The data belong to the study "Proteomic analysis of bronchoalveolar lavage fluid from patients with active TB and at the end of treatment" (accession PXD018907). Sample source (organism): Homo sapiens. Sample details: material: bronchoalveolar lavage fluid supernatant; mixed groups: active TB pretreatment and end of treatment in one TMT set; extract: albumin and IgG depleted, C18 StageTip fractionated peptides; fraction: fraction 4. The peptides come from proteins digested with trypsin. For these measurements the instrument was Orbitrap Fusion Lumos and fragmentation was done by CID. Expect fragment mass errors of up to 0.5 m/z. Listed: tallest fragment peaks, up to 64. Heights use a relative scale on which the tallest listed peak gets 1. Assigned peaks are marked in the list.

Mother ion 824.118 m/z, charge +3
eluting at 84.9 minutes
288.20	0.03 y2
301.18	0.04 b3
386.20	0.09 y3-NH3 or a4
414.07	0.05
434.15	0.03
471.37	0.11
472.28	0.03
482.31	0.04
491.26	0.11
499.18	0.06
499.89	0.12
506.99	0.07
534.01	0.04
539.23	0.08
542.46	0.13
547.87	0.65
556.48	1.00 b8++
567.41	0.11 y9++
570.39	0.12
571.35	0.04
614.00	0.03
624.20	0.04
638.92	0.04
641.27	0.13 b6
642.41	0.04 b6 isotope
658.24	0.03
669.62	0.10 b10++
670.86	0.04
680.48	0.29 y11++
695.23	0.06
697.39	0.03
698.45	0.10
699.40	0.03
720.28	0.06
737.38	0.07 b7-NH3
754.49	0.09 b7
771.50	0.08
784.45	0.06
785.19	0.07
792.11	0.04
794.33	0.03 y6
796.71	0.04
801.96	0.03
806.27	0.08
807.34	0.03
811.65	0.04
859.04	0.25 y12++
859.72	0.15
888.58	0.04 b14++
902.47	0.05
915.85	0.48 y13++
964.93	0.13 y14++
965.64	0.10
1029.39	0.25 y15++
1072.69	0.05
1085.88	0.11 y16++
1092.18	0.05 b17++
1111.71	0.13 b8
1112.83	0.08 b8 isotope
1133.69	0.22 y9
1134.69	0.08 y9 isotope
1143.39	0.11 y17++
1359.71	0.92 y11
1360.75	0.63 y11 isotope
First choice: NADLQVLK(tmt)PEPELVYEDLR, probability 0.99
Mods: a TMT 6/10/11-plex tag on K8
Elemental formula: C108[13C]4H181N26[15N]O35
Monoisotopic mass: 2469.3318 Da
Backbone bonds with an ion: 11 of 18
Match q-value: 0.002
Taxon: Homo sapiens
Neutral mass: 2469.332 Da